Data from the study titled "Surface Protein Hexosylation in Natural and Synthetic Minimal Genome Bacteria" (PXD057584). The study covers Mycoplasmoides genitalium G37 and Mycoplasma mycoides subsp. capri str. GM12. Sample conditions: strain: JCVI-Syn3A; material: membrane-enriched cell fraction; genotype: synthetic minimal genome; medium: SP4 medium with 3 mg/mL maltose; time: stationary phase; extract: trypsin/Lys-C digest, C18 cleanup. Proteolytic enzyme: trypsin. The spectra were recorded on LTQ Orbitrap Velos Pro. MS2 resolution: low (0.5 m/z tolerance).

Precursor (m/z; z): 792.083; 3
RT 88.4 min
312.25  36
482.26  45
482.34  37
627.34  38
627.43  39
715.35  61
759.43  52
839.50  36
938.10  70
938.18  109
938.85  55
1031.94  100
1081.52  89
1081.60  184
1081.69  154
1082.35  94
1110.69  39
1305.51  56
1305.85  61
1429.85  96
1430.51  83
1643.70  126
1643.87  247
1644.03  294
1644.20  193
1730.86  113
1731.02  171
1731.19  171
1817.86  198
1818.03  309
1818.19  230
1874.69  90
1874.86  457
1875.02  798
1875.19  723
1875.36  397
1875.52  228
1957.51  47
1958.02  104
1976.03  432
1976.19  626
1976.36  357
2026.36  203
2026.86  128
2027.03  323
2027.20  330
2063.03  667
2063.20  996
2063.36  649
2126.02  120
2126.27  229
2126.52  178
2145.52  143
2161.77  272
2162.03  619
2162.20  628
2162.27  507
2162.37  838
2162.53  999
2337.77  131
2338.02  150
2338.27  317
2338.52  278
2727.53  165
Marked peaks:
| m/z | ion |
|---|---|
| 312.25 | b_3 |
| 482.26 | b_5-H2O |
| 627.43 | b_7-NH3 |
| 759.43 | y_22+++ |
| 839.50 | y_8-NH3 |
| 938.18 | y_18++ |
| 1031.94 | y_20++ |
| 1081.60 | y_21++ |
| 1644.03 | y_15 |
| 1731.02 | y_16 |
| 1818.03 | y_17 |
| 1875.02 | y_18 |
| 1976.19 | y_19 |
| 2063.20 | y_20 |
| 2126.27 | b_21-NH3 |
| 2162.53 | y_21 |
Putative peptide: VIVSTGSSGNNYLILHLADSTGR
Confidence in the match: 0.90
Bond coverage: 8 of 22; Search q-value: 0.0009; Neutral mass: 2373.227 Da; Order not fixed by the main ion series: G9-R23